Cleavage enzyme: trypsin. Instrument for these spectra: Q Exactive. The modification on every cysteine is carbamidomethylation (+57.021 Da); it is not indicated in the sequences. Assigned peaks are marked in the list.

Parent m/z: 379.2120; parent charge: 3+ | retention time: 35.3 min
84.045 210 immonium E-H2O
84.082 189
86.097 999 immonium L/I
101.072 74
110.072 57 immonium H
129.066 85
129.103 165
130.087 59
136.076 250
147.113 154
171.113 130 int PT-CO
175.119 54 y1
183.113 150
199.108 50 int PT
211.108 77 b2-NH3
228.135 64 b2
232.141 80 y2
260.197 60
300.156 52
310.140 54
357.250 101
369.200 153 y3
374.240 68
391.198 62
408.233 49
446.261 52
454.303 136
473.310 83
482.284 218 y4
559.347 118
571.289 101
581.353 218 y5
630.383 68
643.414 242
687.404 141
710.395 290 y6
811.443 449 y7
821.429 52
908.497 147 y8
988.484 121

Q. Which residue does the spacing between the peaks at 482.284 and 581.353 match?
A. Observed difference: 99.069. Matching residue: valine (V). Residue mass: 99.068.

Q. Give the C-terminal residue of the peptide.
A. The residue is arginine (R).

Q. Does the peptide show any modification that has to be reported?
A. No, none to report.

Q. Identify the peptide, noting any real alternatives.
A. LNPTEVLHGR, probability 0.99